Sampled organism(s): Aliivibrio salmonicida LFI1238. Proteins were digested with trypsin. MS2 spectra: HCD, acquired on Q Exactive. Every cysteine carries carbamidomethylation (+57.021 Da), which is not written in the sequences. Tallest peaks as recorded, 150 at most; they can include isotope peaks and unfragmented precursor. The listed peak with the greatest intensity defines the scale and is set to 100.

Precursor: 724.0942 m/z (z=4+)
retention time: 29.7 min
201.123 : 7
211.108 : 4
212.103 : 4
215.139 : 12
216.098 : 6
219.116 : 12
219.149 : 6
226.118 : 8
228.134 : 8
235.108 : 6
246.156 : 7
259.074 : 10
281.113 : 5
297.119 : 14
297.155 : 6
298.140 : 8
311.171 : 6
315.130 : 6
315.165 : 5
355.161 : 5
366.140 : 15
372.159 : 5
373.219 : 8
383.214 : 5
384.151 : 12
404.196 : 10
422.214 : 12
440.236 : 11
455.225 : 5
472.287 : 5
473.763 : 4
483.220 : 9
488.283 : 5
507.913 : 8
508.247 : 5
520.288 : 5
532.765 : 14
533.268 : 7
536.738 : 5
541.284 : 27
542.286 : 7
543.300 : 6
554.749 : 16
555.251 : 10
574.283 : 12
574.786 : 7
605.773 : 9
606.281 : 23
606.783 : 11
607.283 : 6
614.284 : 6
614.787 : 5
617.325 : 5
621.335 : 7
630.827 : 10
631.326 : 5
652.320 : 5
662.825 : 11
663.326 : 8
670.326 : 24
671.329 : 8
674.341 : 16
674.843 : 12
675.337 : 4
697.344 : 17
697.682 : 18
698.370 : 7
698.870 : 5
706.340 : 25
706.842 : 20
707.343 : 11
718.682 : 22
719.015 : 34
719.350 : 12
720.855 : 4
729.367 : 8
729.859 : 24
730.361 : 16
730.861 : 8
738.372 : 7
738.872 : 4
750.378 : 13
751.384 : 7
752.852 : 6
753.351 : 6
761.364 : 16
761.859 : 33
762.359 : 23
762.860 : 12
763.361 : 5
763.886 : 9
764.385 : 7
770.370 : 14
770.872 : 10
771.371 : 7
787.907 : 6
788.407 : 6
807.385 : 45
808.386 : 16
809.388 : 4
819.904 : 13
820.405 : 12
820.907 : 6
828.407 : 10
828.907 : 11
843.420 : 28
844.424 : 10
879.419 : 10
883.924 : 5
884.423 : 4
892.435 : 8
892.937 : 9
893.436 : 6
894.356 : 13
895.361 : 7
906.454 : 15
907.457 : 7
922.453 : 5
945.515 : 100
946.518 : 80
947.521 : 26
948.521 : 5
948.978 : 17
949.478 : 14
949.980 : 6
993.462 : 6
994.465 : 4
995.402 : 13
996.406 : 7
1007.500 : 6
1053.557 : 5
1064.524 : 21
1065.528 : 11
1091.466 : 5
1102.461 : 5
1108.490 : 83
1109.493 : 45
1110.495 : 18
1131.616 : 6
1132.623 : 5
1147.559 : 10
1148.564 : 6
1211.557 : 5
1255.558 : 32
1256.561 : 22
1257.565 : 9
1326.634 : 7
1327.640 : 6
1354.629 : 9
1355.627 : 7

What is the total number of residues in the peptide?
25 amino acid residues.

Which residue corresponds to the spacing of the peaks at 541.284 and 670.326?
The peaks are 129.042 apart, matching glutamate (E) with residue mass 129.043.

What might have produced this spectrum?
ITTRYDENDFVQSLM(+15.99)GTVHETGHAR - 99%

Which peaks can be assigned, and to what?
b9 at 1108.490; b9+i at 1109.493; y7 at 807.385; y14-NH3^2 at 761.859; b10 at 1255.558; y5 at 541.284; y13^2 at 706.340; y6 at 670.326; y14-NH3^2+i at 762.359; y11^2 at 606.281; b10+i at 1256.561; y10 at 1064.524; y13^2+i at 706.842; b9+2i at 1110.495; y7+i at 808.386; y13-CH4SO^2 at 674.341; b9^2 at 554.749; y14-H2O^2 at 761.364; y8 at 906.454; y14^2 at 770.370; y10^2 at 532.765; y15^2 at 819.904; b6 at 750.378; y13-CH4SO^2+i at 674.843; y14-NH3^2+2i at 762.860; b2 at 215.139; y15^2+i at 820.405; y11-CH4SO^2 at 574.283; y4 at 440.236; y11^2+i at 606.783; y10+i at 1065.528; y13^2+2i at 707.343; y12^2 at 662.825; b7 at 879.419; y11-CH4SO at 1147.559; y14^2+i at 770.872; y7^2 at 404.196; b9^2+i at 555.251; y12-CH4SO^2 at 630.827; b10+2i at 1257.565; b11 at 1354.629; y6+i at 671.329; b4-NH3^2 at 228.134; y12^2+i at 663.326; y10^2+i at 533.268; y11-CH4SO^2+i at 574.786; y14^2+2i at 771.371; b11+i at 1355.627; internal SL at 201.123; y14-CH4SO^2 at 738.372; y8+i at 907.457; y2 at 246.156; y5+i at 542.286; b6+i at 751.384; a11 at 1326.634; y15-CH4SO^2+i at 788.407; internal QS at 216.098; b8 at 993.462; y11^2+2i at 607.283; internal VQS-H2O at 297.155; y11-CH4SO+i at 1148.564; y15-CH4SO^2 at 787.907; a11+i at 1327.640; y15^2+2i at 820.907; y9 at 1007.500; y11 at 1211.557; b9-NH3 at 1091.466; y14-NH3^2+3i at 763.361; internal VQS at 315.165; y3 at 383.214; y6-H2O at 652.320; y12-CH4SO^2+i at 631.326; b4 at 472.287; y14-CH4SO^2+i at 738.872; y7+2i at 809.388; b8+i at 994.465
Apparently also in the isolation window: EGQSVPQVTFPTR/2 at m/z 723.37, with b3 at 315.130; y3 at 373.219; y4 at 520.288; y5 at 621.335; y8 at 945.515; y10 at 1131.616